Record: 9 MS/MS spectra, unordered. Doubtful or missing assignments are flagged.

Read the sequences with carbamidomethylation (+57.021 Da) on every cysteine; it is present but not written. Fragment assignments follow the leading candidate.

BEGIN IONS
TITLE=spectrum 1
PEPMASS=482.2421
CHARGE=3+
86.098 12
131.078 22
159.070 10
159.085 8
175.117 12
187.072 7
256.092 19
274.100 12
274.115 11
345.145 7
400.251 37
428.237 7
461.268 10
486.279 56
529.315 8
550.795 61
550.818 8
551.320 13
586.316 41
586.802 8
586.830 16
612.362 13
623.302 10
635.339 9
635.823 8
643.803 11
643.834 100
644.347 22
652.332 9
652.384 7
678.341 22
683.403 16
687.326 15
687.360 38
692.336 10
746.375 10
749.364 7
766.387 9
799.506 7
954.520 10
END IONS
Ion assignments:
mz,ion
86.098,L/I immonium
175.117,y1
187.072,int DA
256.092,b3-18
274.100,b3
345.145,b4
400.251,y7^2+
428.237,y3-17
486.279,y9^2+
550.795,y10^2+
586.316,y11^2+
612.362,y5-17
643.834,y12^2+
678.341,y13-18^2+
683.403,y6-17
687.360,y13^2+
799.506,y7
954.520,y9-17
Peptide matches: {"ASDAEGDVAALNRR": 0.90}
Mass error: -1.5 ppm; Backbone bonds with an ion: 7 of 13; Source protein: Isoform 2 of Tropomyosin alpha-4 chain (TPM4, P67936-2)

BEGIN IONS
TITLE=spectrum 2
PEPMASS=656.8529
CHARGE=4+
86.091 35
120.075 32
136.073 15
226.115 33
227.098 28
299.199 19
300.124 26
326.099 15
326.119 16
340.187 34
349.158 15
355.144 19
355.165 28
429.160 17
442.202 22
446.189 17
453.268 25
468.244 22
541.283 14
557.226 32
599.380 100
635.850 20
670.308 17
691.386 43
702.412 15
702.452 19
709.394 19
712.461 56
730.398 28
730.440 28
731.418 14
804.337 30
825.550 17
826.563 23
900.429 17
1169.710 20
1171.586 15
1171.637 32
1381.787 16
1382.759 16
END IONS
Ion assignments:
mz,ion
340.187,int LPE
355.165,int PQE
468.244,int PQEI
557.226,int PDSEQ
599.380,y5
670.308,int PDSEQL
691.386,y12^2+
712.461,y6
825.550,y7
Peptide matches: {"NAYTPQEIVGGIPDSEQLLPELLK": 0.60, "other": 0.40}

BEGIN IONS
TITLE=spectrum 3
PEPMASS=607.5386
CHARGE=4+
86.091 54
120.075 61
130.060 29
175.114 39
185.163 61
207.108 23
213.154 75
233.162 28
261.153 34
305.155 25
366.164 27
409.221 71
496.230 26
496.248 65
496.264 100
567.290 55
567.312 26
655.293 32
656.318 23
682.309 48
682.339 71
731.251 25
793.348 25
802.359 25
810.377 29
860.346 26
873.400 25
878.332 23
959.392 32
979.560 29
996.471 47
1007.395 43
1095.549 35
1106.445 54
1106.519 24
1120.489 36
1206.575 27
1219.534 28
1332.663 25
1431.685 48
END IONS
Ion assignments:
mz,ion
185.163,a2
409.221,y3
496.248,y4
567.290,y5
682.309,y6
793.348,y7-17
810.377,y7
873.400,b14^2+
996.471,y8
1206.575,y10-18
1431.685,b12
Peptide matches: {"VLIFDDSFEHEVWQDASSFR": 0.90}
Mass error: +3.0 ppm; Backbone bonds with an ion: 6 of 19; Source protein: Aspartyl/asparaginyl beta-hydroxylase (ASPH, Q12797)

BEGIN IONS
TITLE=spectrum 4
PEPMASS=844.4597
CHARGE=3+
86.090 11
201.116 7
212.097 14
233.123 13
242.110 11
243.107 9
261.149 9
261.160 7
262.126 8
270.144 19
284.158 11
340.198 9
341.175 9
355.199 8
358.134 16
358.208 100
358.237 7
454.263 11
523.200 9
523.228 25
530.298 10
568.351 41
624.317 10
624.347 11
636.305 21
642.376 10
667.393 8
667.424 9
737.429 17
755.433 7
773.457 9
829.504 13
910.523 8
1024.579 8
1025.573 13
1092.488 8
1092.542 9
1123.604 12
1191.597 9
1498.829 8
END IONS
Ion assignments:
mz,ion
261.160,y2
270.144,b3-18
340.198,y3-18
358.208,y3
454.263,y4-17
523.228,int PYFD
568.351,y5
636.305,int PYFDL
667.424,y6
755.433,b8-18
773.457,b8
910.523,y8
1123.604,y10
1498.829,y13
Peptide matches: {"TSVLSTALPYFDLVNQDVPIPNK": 0.60, "other": 0.40}

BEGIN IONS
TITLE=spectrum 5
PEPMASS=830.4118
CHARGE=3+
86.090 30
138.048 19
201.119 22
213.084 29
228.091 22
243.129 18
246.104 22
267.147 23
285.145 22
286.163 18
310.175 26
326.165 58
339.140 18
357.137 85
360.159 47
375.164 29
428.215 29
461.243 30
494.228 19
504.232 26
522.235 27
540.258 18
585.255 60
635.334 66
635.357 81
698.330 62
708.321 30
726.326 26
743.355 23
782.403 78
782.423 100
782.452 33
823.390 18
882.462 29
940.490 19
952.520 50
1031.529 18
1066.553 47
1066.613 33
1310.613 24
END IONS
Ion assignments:
mz,ion
246.104,b3
310.175,y2
357.137,int PGSD
375.164,b4-18
522.235,b5-18
635.334,y5
698.330,a6
708.321,b6-18
726.326,b6
782.403,y6
823.390,b7
882.462,y16^2+
952.520,y8
1066.553,y9
Peptide matches: {"SGTFFWPGSDVEINGIFPDIYK": 0.90}
Mass error: +7.4 ppm; Backbone bonds with an ion: 8 of 21; Source protein: Ectonucleotide pyrophosphatase/phosphodiesterase family member 1 (ENPP1, P22413)

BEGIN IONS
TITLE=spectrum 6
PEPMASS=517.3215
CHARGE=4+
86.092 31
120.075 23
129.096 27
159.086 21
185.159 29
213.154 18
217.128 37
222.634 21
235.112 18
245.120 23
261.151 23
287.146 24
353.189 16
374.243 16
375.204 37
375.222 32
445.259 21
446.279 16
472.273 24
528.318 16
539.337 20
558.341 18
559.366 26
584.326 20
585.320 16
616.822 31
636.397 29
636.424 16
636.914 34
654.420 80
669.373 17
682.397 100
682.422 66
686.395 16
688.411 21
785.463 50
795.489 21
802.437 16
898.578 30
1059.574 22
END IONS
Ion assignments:
mz,ion
261.151,y2
287.146,b2-17
374.243,y3
445.259,int LPPH
472.273,b4
539.337,y9^2+
558.341,int PPHLL
636.397,y11^2+
682.397,b6
688.411,int PHLLQV
795.489,b7
Peptide matches: {"FRAPPILPPHLLQVILNK": 0.90}
Mass error: +0.2 ppm; Backbone bonds with an ion: 6 of 17; Source protein: 5'-AMP-activated protein kinase subunit beta-1 (PRKAB1, Q9Y478)

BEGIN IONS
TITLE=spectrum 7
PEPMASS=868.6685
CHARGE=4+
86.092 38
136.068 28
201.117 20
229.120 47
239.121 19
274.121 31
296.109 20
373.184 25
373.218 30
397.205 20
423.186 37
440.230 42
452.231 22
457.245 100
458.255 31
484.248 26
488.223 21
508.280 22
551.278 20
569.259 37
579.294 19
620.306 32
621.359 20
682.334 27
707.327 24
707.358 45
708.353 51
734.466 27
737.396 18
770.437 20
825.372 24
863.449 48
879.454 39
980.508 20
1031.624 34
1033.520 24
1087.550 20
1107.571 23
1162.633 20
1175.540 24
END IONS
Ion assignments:
mz,ion
229.120,b2
440.230,y4-17
457.245,y4
569.259,int PEDLN
620.306,y5
707.358,y6
863.449,y8
1087.550,y19^2+
Peptide matches: {"VELSVWDQPEDLNLFFTATCQDGVSYPGQR": 0.60, "other": 0.40}

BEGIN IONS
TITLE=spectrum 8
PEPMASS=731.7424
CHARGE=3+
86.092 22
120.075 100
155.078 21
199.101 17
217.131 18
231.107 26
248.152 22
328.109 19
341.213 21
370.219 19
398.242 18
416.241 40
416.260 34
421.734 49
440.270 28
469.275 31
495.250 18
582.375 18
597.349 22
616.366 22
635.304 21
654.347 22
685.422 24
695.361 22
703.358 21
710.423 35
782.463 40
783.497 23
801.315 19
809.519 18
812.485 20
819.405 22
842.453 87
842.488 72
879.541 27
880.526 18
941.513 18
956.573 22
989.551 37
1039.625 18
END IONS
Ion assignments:
mz,ion
341.213,b3
398.242,y4-18
421.734,y8^2+
469.275,b4
616.366,y6
710.423,b6
842.453,y8
956.573,b8
Peptide matches: {"VLQQLQVFTFFPESLPATK": 0.90}
Mass error: +7.8 ppm; Backbone bonds with an ion: 6 of 18; Source protein: Dynamin-binding protein (DNMBP, Q6XZF7)

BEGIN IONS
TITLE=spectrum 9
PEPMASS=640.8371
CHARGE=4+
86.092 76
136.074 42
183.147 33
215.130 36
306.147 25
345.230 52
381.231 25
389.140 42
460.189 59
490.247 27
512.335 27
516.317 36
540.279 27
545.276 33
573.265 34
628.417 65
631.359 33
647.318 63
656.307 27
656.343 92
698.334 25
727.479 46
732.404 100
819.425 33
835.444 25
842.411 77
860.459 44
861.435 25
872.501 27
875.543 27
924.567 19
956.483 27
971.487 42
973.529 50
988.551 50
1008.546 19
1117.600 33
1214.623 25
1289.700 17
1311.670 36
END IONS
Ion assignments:
mz,ion
136.074,Y immonium
460.189,b4
516.317,y4
573.265,b5
631.359,y5
647.318,y11-18^2+
656.343,y11^2+
732.404,y6
842.411,b8-18
860.459,y7
971.487,y8-17
973.529,b9
1214.623,y10
1311.670,y11
Peptide matches: {"CLDAISSLLYLPPEQQTDDLLR": 0.90}
Mass error: +11.8 ppm; Backbone bonds with an ion: 9 of 21; Source protein: 26S proteasome non-ATPase regulatory subunit 5 (PSMD5, Q16401)

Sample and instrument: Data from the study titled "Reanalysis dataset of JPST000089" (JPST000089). Organism: Homo sapiens. Proteins were cut into peptides with trypsin. The measurements were made on TripleTOF 5600.